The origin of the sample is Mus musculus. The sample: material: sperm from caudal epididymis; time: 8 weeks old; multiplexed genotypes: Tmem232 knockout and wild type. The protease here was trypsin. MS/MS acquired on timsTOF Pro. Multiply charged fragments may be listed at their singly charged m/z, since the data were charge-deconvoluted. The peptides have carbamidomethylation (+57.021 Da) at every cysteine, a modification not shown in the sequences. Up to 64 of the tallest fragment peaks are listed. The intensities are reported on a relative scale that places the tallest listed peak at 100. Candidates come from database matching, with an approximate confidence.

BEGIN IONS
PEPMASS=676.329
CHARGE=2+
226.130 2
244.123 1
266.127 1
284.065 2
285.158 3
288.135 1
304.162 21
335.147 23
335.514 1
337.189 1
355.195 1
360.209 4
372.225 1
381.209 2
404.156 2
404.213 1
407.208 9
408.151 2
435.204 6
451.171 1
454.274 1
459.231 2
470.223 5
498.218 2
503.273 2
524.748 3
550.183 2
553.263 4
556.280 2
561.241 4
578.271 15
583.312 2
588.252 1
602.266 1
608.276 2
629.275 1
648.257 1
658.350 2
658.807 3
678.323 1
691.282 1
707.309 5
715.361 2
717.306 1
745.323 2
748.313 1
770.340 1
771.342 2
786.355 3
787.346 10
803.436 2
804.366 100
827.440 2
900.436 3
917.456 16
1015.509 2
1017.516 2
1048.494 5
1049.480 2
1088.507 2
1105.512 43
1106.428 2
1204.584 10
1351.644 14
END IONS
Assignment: FVGMLPEKDCR (very high, 99%)
PTMs: only the fixed ones
Bonds covered: 8 of 10
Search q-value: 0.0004
Organism: Mus musculus
Observed mass: 1350.643 Da
Peak annotations: 288.135 [int VGM], 304.162 [b3], 335.147 [y2], 337.189 [int PEK-H2O], 355.195 [int PEK], 407.208 [a4], 435.204 [b4], 459.231 [y7++], 470.223 [int PEKD], 524.748 [y8++], 553.263 [y9++], 561.241 [y4-NH3], 578.271 [y4], 707.309 [y5], 786.355 [y6-H2O], 787.346 [y6-NH3], 804.366 [y6], 900.436 [y7-NH3], 917.456 [y7], 1017.516 [b9], 1048.494 [y8], 1088.507 [y9-NH3], 1105.512 [y9], 1204.584 [y10], 1351.644 [precursor]